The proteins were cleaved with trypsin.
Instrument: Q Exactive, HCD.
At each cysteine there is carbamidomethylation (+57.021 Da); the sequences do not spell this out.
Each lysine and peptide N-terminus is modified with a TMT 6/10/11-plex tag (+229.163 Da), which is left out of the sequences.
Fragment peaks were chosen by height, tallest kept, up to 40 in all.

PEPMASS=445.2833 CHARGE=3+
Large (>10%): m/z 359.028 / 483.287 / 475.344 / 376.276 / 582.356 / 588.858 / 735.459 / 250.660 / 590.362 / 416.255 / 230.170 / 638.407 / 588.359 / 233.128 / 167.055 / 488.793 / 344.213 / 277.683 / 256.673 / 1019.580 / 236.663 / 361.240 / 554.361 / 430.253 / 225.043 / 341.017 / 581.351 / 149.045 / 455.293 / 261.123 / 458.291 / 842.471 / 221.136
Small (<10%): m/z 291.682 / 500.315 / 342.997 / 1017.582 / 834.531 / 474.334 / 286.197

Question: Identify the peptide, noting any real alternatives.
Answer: {"NRVPYVK": "99%"}

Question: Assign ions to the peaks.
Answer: [(376.276, "y1"), (475.344, "y2"), (638.407, "y3"), (735.459, "y4"), (834.531, "y5"), (344.213, "b1"), (500.315, "b2"), (250.660, "b2 2+"), (430.253, "b5 2+"), (483.287, "b2-NH3"), (582.356, "b3-NH3"), (291.682, "b3-NH3 2+"), (842.471, "b5-NH3"), (233.128, "int PY-CO"), (261.123, "int PY"), (230.170, "intact tag")]

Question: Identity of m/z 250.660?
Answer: mz=250.660; ion=b2 2+; description=the first 2 residues (NR), charge 2+

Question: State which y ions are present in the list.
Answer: y1, y2, y3, y4 and y5.